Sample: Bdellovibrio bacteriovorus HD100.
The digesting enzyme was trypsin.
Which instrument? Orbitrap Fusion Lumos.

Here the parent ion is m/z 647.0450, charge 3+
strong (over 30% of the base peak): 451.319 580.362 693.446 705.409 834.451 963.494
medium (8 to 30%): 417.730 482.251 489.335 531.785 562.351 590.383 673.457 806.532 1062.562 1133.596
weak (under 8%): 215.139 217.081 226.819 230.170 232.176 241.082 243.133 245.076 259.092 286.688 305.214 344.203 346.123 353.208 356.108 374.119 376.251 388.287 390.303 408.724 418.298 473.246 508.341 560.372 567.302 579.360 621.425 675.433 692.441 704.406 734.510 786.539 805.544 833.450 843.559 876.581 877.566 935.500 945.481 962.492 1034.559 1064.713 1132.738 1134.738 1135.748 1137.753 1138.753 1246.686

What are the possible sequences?
1. [+304.2071]-ALTDEEVALLEK[+304.2071]	0.99

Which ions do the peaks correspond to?
y1	451.319
y2	580.362
y3	693.446
y4	806.532
y5	877.566
b1	376.251
b2	489.335
b3	590.383
b4	705.409
b5	834.451
b6	963.494
b7	1062.562
b8	1133.596
b9	1246.686
y2-H2O	562.351
y3-H2O	675.433
b6-H2O	945.481
a6	935.500
internal-LT	215.139
internal-TD	217.081
internal-EE-H2O	241.082
internal-LE	243.133
internal-DE	245.076
internal-EE	259.092
internal-TDE	346.123
internal-DEE-H2O	356.108
internal-DEE	374.119
intact tag	305.214
Probably co-isolated: [+304.2071]-LAALIGK[+304.2071] (2+), giving y2 508.341, b3 560.372, y3 621.425, b4 673.457, y4 734.510, b5 786.539, y5 805.544, b6 843.559, y6 876.581